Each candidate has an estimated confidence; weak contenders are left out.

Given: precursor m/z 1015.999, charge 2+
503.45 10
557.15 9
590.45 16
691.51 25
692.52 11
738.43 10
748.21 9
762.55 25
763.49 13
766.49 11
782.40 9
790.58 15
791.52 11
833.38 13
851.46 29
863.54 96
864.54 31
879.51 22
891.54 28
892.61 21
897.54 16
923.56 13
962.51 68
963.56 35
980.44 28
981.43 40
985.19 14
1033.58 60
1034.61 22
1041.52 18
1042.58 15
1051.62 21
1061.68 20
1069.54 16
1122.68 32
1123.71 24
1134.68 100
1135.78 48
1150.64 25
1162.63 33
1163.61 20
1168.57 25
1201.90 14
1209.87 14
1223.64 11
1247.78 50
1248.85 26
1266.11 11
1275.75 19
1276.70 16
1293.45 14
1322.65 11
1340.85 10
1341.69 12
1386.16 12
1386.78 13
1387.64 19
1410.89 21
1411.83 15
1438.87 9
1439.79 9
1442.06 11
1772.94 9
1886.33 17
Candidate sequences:
  GEFTGT[Formyl]YITAVTATSNEIK 0.35
  GEFT[Formyl]GTYITAVTATSNEIK 0.30
  [Formyl]-GEFTGTYITAVTATSNEIK 0.20
  anything else 0.15
Protein: Avidin (AVD, P02701); Protein positions: 51-69; Neutral mass: 2029.983 Da
Ions assigned, taking the likeliest candidate:
y4: 503.45
y5: 590.45
y6: 691.51
y6 13C: 692.52
y7: 762.55
y7 13C: 763.49
b7-H2O: 766.49
y8: 863.54
y8 13C: 864.54
b8-H2O: 879.51
b8: 897.54
y9: 962.51
y9 13C: 963.56
b9-H2O: 980.44
y10: 1033.58
y10 13C: 1034.61
b10-H2O: 1051.62
b10: 1069.54
y11: 1134.68
y11 13C: 1135.78
b11-H2O: 1150.64
b11: 1168.57
y12: 1247.78
y12 13C: 1248.85
b13-H2O: 1322.65
b13: 1340.85
y13: 1410.89
y13 13C: 1411.83

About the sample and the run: Organism: Homo sapiens. The sample: strain: MDA-MB-231; material: cells; extract: avidin pulldown of biotinylated proteins. Protein digestion was performed with trypsin. Acquisition instrument: LTQ Orbitrap Velos. Low-resolution MS/MS; allow 0.5 m/z on fragment masses.